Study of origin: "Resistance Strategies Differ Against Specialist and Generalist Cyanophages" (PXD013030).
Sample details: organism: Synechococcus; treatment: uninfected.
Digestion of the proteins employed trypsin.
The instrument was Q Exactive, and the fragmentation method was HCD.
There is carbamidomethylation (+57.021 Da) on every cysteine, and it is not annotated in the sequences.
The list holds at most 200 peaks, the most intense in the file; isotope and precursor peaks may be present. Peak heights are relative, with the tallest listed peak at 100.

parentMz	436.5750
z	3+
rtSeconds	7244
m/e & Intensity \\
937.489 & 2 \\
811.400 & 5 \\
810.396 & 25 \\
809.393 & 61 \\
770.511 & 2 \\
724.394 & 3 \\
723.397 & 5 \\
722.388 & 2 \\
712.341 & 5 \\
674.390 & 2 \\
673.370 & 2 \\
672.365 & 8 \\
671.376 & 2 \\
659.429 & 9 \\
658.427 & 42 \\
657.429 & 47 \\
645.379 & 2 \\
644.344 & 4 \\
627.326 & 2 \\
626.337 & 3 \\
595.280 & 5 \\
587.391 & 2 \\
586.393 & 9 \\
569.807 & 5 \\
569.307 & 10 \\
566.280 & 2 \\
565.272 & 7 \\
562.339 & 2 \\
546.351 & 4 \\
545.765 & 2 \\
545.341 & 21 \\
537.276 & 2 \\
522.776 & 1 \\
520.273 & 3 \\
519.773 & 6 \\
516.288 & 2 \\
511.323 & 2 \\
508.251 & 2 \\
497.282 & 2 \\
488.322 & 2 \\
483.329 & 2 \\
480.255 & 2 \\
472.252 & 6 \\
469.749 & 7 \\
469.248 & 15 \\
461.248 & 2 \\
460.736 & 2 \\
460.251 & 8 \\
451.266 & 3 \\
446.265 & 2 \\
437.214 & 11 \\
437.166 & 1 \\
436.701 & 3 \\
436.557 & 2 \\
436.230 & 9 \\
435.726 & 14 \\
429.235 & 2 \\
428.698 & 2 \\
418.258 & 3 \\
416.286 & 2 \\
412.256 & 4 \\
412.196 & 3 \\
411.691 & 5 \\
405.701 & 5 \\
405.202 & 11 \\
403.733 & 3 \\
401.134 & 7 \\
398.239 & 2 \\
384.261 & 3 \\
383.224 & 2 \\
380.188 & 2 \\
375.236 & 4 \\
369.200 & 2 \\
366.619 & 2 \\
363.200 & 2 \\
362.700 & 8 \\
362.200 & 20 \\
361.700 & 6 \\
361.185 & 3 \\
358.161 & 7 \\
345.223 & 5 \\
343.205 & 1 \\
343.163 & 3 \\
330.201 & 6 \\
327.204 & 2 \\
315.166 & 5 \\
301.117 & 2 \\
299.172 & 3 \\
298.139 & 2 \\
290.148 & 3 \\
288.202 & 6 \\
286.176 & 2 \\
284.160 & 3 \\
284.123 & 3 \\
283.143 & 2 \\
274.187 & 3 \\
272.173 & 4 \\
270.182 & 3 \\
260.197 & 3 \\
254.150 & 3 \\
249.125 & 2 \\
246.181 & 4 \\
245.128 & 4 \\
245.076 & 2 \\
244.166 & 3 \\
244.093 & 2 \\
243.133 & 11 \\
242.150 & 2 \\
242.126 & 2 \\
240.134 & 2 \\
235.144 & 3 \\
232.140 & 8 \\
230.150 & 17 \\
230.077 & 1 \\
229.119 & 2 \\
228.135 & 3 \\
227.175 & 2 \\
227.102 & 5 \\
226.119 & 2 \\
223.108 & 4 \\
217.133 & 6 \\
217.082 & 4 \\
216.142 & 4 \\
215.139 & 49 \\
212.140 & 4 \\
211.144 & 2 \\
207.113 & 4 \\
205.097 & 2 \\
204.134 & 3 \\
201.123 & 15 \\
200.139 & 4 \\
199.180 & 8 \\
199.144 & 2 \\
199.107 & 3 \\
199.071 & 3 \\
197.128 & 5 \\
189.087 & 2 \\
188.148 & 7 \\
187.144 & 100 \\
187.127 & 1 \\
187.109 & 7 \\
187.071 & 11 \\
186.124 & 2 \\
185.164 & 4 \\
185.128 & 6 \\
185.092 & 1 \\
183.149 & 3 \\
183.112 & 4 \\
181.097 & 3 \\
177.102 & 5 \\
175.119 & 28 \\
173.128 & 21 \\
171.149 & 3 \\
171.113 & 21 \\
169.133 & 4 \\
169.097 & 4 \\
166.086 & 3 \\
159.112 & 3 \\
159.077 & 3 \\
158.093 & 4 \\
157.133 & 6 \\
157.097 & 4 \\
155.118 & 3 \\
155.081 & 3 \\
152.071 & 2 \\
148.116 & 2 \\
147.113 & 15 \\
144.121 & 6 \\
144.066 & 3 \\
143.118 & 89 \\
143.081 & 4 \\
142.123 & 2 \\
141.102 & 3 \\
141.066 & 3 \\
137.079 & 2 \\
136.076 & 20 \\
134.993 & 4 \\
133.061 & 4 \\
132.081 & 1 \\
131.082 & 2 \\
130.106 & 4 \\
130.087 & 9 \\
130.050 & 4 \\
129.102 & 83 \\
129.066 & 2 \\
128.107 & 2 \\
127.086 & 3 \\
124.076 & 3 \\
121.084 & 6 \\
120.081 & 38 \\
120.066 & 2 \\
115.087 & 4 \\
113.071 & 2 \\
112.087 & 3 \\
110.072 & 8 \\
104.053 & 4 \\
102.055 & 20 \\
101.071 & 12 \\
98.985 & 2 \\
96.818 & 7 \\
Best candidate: GIVTKPFGFEGR
Confidence in the match: very strong, 99%
Other contenders: -
Molecular formula: C61H94N16O16 | Error: -0.2 ppm | Explained intensity: 29% | Bonds covered: 10 of 11 | Neutral mass: 1306.703 Da | Order taken from the database: G1-I2
Fragment ions:
  102.06 immonium E
  112.09 immonium R-NH3
  120.08 immonium F
  121.08 immonium F isotope
  143.12 a2
  144.12 a2 isotope
  158.09 y1-NH3
  171.11 b2
  175.12 y1
  181.10 y3 2+
  232.14 y2
  270.18 b3
  283.14 y5 2+
  327.20 internal-TKP
  361.19 y3
  405.20 y7 2+
  405.70 y7 2+ isotope
  460.74 y8-NH3 2+
  469.25 y8 2+
  469.75 y8 2+ isotope
  508.25 y4
  519.77 y9 2+
  520.27 y9 2+ isotope
  565.27 y5
  566.28 y5 isotope
  569.31 y10 2+
  569.81 y10 2+ isotope
  712.34 y6
  809.39 y7
  810.40 y7 isotope
  811.40 y7 2nd isotope
  937.49 y8